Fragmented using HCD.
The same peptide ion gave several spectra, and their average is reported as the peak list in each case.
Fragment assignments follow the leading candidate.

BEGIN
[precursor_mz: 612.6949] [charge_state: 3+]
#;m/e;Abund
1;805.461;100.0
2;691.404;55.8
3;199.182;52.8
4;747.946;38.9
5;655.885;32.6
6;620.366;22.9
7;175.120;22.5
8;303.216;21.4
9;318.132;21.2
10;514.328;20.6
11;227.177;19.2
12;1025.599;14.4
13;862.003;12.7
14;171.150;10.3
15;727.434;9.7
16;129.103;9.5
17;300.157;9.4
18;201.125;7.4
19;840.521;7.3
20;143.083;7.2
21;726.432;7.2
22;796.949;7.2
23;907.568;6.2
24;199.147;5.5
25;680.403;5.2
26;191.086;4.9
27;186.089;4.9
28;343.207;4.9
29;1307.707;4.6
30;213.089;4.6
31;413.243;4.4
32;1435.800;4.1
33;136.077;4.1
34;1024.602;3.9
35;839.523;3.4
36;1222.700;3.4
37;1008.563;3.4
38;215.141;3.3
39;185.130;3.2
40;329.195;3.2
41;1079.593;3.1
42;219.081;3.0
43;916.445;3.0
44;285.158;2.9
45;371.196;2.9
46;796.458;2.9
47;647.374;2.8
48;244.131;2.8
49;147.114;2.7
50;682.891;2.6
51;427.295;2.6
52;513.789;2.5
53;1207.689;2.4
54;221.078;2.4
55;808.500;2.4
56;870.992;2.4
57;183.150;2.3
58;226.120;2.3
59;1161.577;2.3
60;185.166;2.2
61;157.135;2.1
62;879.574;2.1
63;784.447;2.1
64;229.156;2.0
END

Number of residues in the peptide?
Residue count: 16.

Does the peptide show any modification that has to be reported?
None to report.

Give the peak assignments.
175.120 → y1 +R
303.216 → y2 +K
514.328 → y8^2
620.366 → y10^2 +PD
655.885 → y11^2 +A
691.404 → y12^2 +A
747.946 → y13^2 +L
805.461 → y14^2 +D
862.003 → y15^2 +L
227.177 → b2 +LL
784.447 → y6-NH3
1222.700 → y10-NH3
647.374 → y11-NH3^2
682.891 → y12-NH3^2
796.458 → y14-H2O^2
796.949 → y14-NH3^2
199.182 → a2
143.083 → AA internal
157.135 → LA-CO internal
185.130 → LA internal
213.089 → PD internal
300.157 → DLA internal
371.196 → DLAA internal
413.243 → LDLA internal

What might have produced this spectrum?
  LLDLAAPDIIVRNEKR (99%)

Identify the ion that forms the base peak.
The ion at m/z 805.461 is y14^2, corresponding to the last 14 residues (DLAAPDIIVRNEKR), charge 2+.

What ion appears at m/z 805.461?
Identity of m/z 805.461: y14^2 - the last 14 residues (DLAAPDIIVRNEKR), charge 2+.